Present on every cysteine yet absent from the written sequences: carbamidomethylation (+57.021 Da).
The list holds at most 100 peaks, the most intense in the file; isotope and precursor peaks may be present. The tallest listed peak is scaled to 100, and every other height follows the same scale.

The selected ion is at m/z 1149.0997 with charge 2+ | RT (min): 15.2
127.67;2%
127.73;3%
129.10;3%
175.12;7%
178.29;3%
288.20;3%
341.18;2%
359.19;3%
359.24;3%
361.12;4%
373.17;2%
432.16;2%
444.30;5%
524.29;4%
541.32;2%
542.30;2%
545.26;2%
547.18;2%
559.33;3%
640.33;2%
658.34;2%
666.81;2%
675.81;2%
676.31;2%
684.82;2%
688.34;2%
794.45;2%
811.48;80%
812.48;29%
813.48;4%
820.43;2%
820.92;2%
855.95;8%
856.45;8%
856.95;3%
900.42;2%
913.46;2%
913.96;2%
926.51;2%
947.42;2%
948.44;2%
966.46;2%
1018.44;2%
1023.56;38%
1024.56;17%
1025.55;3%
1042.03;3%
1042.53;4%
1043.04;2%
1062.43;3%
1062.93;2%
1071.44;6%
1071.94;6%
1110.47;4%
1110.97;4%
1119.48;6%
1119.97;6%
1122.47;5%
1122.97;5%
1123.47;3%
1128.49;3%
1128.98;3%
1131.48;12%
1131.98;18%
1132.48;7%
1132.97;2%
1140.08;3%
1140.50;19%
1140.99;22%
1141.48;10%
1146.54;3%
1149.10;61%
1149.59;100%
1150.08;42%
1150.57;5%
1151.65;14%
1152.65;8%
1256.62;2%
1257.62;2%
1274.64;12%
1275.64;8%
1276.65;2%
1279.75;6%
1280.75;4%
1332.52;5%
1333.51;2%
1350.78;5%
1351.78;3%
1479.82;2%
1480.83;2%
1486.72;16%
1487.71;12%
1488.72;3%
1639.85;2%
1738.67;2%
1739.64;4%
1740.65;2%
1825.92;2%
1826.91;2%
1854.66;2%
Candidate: LTSGIDACEAKKPDPNQLALR
Match probability: 99%
Also possible: none found
Molecular formula: C97H165N29O33S; Explained intensity: 66%; Backbone bonds with an ion: 15 of 20; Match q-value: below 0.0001; Source protein: Serine/threonine-protein kinase 31 (Stk31, Q99MW1); Protein positions: 214-234; Measured neutral mass: 2296.185 Da
Ions assigned:
- y1, 175.12
- y2, 288.20
- b4-H2O, 341.18
- b4, 359.19
- y3, 359.24
- int. ACE, 361.12
- int. SGID, 373.17
- b7-H2O, 640.33
- b7, 658.34
- y7-NH3, 794.45
- y7, 811.48
- y7 M+1, 812.48
- y7 M+2, 813.48
- y14(2+), 820.43
- y14(2+) M+1, 820.92
- y15(2+), 855.95
- y15(2+) M+1, 856.45
- y15(2+) M+2, 856.95
- y16(2+), 913.46
- y16(2+) M+1, 913.96
- y8, 926.51
- b9, 947.42
- b10, 1018.44
- y9, 1023.56
- y9 M+1, 1024.56
- y9 M+2, 1025.55
- y19(2+), 1042.03
- y19(2+) M+1, 1042.53
- y19(2+) M+2, 1043.04
- prec-H2O(2+), 1140.08
- b11, 1146.54
- prec(2+), 1149.10
- prec(2+) M+1, 1149.59
- y10, 1151.65
- y10 M+1, 1152.65
- b12-H2O, 1256.62
- b12-H2O M+1, 1257.62
- b12, 1274.64
- b12 M+1, 1275.64
- b12 M+2, 1276.65
- y11, 1279.75
- y11 M+1, 1280.75
- y12, 1350.78
- y12 M+1, 1351.78
- y13, 1479.82
- y13 M+1, 1480.83
- b14, 1486.72
- b14 M+1, 1487.71
- b14 M+2, 1488.72
- y14, 1639.85
- y16, 1825.92
- y16 M+1, 1826.91

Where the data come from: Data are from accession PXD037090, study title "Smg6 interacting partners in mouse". Derived from Mus musculus. The sample: material: chromatoid body from testis; genotype: control (Smg6 floxed, Ngn3-Cre negative); extract: DDX4 immunoprecipitation (chromatoid body isolation). Digestion of the proteins employed trypsin. Data were collected with HCD fragmentation on LTQ Orbitrap Elite.